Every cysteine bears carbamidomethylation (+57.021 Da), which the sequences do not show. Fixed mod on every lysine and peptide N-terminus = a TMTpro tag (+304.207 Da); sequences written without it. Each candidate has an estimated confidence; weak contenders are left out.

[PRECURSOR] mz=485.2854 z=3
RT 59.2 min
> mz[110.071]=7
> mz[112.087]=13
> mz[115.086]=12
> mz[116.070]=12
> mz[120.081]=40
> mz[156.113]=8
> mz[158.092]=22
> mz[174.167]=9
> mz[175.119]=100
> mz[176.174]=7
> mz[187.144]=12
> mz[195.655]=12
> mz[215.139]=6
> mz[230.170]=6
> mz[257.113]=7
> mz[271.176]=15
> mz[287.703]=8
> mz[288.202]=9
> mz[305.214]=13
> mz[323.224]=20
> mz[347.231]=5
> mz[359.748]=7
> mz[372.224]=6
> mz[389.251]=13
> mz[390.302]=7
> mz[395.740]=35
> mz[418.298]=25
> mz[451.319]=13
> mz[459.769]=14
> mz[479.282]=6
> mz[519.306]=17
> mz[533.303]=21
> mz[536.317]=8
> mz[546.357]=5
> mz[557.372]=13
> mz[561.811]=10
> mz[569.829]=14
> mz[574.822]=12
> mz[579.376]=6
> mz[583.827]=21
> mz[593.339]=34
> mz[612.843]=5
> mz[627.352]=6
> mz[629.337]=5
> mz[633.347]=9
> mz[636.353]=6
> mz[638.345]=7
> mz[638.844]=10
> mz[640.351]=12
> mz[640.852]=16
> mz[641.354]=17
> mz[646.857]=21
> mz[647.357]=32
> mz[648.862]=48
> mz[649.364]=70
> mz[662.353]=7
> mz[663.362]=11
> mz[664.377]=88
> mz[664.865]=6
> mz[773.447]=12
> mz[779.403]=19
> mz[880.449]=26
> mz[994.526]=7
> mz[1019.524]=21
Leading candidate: IRTDAGFTLR
Estimated probability: 0.99
Calculated monoisotopic mass: 1452.8374 Da; Precursor mass error: -2.0 ppm; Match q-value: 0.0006; Protein match: Vinculin (VCL, P18206); Neutral mass: 1452.834 Da
Interpreted peaks: 175.119: y1 +R | 288.202: y2 +L | 389.251: y3 +T | 536.317: y4 +F | 593.339: y5 +G | 664.377: y6 +A | 779.403: y7 +D | 880.449: y8 +T | 418.298: b1 +I | 287.703: b2++ +R | 395.740: b4++ +TD | 459.769: b6++ +AG | 533.303: b7++ +F | 583.827: b8++ +T | 158.092: y1-NH3 | 271.176: y2-NH3 | 372.224: y3-NH3 | 1019.524: y9-NH3 | 557.372: b2-NH3 | 773.447: b4-NH3 | 574.822: b8-H2O++ | 390.302: a1 | 479.282: parent-H2O+++ | 187.144: internal TL-CO | 215.139: internal TL | 112.087: R-NH3 immonium | 120.081: F immonium | 305.214: whole tag

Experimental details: Sampled organism(s): Homo sapiens. The digestion used trypsin. Setup: Orbitrap Exploris 480, HCD.